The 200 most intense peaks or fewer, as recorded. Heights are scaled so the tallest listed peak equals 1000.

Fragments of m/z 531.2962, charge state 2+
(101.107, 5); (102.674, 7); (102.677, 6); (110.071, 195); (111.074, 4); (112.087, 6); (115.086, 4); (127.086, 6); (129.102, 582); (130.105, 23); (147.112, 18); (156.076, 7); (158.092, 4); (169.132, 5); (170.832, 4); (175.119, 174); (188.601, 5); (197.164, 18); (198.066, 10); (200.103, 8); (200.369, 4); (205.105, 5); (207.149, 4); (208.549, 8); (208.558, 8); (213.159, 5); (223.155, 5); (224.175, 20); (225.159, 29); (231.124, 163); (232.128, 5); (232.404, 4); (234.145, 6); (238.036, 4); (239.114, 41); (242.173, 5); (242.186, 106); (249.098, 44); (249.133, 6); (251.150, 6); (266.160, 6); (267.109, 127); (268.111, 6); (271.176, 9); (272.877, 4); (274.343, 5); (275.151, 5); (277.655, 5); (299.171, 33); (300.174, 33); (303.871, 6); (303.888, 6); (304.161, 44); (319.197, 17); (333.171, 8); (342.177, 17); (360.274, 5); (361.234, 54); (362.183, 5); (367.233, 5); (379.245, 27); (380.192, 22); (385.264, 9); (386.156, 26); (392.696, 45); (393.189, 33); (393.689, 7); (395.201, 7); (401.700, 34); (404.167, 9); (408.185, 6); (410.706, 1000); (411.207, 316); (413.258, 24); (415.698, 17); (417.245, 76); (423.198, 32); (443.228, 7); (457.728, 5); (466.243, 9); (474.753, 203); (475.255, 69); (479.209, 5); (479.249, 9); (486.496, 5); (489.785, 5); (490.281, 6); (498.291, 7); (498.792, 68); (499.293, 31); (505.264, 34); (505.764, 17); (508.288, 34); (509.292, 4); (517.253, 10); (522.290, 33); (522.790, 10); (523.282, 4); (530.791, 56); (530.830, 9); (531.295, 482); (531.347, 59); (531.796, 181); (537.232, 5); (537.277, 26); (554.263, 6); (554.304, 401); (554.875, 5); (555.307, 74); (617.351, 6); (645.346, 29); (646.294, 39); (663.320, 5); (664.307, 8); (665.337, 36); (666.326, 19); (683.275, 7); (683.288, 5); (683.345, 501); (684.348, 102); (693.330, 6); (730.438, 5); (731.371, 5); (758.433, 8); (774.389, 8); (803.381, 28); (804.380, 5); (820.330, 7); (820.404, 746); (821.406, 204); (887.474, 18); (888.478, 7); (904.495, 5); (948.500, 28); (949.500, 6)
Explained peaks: [(175.12, "y1"), (304.16, "y2"), (417.25, "y3"), (554.30, "y4"), (277.66, "y4^2+"), (683.35, "y5"), (342.18, "y5^2+"), (820.40, "y6"), (410.71, "y6^2+"), (948.50, "y7"), (474.75, "y7^2+"), (242.19, "b2"), (379.25, "b3"), (508.29, "b4"), (645.35, "b5"), (758.43, "b6"), (887.47, "b7"), (158.09, "y1-NH3"), (537.28, "y4-NH3"), (665.34, "y5-H2O"), (666.33, "y5-NH3"), (333.17, "y5-H2O^2+"), (803.38, "y6-NH3"), (401.70, "y6-H2O^2+"), (466.24, "y7-NH3^2+"), (224.18, "b2-H2O"), (225.16, "b2-NH3"), (361.23, "b3-H2O"), (490.28, "b4-H2O"), (617.35, "a5"), (730.44, "a6"), (522.29, "precursor-H2O^2+"), (531.30, "precursor^2+"), (223.16, "int. HI-CO"), (239.11, "int. HE-CO"), (249.10, "int. HE-H2O"), (251.15, "int. HI"), (266.16, "int. KH"), (267.11, "int. HE"), (362.18, "int. EHI-H2O"), (380.19, "int. EHI"), (386.16, "int. HEH-H2O"), (395.20, "int. KHE"), (404.17, "int. HEH"), (517.25, "int. HEHI"), (101.11, "imm(K)"), (110.07, "imm(H)"), (112.09, "imm(R-NH3)"), (111.07, "imm(H) iso1"), (268.11, "int. HE iso1"), (411.21, "y6^2+ iso1"), (475.26, "y7^2+ iso1"), (509.29, "b4 iso1"), (522.79, "precursor-H2O^2+ iso1"), (531.80, "precursor^2+ iso1"), (555.31, "y4 iso1"), (684.35, "y5 iso1"), (804.38, "y6-NH3 iso1"), (821.41, "y6 iso1"), (888.48, "b7 iso1"), (949.50, "y7 iso1")]
Possible peptides:
- LKHEHIER (prob. 99%)
PTMs: none
Molecular formula: C46H76N16O13
Calculated mass: 1060.5778 Da
Explained intensity: 77%
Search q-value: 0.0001
Observed mass: 1060.578 Da
Residues the ladder does not order: none

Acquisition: The sample was sourced from Homo sapiens. Sample conditions: material: right atrium biopsy; clinical group: mitral valve regurgitation; fraction: 12. Peptides were produced with trypsin as the protease. Data were collected with HCD fragmentation on Q Exactive.